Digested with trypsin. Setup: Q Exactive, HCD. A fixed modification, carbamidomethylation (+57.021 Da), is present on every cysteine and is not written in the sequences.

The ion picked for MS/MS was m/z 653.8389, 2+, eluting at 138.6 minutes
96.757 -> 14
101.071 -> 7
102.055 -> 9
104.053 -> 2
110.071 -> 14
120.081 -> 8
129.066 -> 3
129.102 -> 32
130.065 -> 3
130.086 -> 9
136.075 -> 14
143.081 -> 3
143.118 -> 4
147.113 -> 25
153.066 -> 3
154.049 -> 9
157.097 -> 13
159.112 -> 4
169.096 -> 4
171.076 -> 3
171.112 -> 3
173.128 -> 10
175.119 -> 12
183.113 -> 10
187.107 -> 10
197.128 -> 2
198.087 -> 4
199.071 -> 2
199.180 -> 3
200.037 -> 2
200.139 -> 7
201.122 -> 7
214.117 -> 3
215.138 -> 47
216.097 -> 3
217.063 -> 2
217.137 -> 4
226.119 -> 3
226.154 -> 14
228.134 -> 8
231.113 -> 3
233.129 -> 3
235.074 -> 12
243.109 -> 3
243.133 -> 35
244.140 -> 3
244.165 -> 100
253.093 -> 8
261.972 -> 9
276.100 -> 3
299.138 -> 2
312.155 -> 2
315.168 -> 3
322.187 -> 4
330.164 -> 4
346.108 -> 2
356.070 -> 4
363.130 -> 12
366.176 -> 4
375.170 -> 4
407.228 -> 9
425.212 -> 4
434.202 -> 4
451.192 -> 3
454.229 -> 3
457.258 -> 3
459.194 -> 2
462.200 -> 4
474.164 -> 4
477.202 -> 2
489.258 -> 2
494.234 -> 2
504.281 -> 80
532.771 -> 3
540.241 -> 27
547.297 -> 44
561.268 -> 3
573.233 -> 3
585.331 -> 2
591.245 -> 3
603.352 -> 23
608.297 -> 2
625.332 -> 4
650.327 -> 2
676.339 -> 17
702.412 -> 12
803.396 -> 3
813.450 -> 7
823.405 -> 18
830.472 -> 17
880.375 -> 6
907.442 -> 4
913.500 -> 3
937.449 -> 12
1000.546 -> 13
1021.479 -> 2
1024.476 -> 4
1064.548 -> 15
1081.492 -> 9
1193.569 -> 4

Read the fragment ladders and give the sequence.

The precursor ion at m/z 653.8389 carries charge 2+, so its neutral mass is 1305.663 Da.

y ions in order from the C-terminus, measured from water plus a proton (19.018):
y1 147.113: +128.095 = K
y2 244.165: +97.052 = P
y3 407.228: +163.063 = Y
y4 504.281: +97.053 = P
y5 603.352: +99.071 = V
y6 702.412: +99.060 = V
y7 830.472: +128.060 = Q
y9 1064.548: +234.076 = tentatively M(+15.99) + S, order unknown
MH+ - last y ion: 242.12 = tentatively E + L/I, or K + N, order unknown

b ions: N-terminus first, starting mass one proton (1.007):
b2 243.133: +242.126 = tentatively E + L/I, or K + N, order unknown
b3 330.164: +87.031 = S
b4 477.202: +147.038 = M(+15.99)
b(n) 803.396: +326.194 = an open gap

Combined: <242.126>SM(ox)QVVPYPK. These steps give only the mass of each gap.

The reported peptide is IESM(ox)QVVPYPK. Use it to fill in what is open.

242.126 = IE (calculated 242.127)
Peptide mass: 1305.664 Da (calculated).

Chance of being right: 99%
Assignments:
147.113 → y1
244.165 → y2
407.228 → y3
504.281 → y4
603.352 → y5
702.412 → y6
830.472 → y7
489.258 → y8 2+
1064.548 → y9
532.771 → y9 2+
1193.569 → y10
243.133 → b2
330.164 → b3
477.202 → b4
803.396 → b7
129.102 → y1-H2O
130.086 → y1-NH3
226.154 → y2-H2O
813.450 → y7-NH3
457.258 → y8-CH4SO 2+
1000.546 → y9-CH4SO
312.155 → b3-H2O
459.194 → b4-H2O
215.138 → a2
197.128 → int VP
217.063 → int SM(ox)-H2O
235.074 → int SM(ox)
276.100 → int M(ox)Q
363.130 → int SM(ox)Q
375.170 → int M(ox)QV
462.200 → int SM(ox)QV
101.071 → imm Q
102.055 → imm E
104.053 → imm M
136.075 → imm Y
Probably mixed in: VGAGSNFEPQFR (2+), giving b2 157.097, y1 175.119, b3 228.134, y2 322.187, y4 547.297, y5 676.339, y6 823.405, y7 937.449, y8 1024.476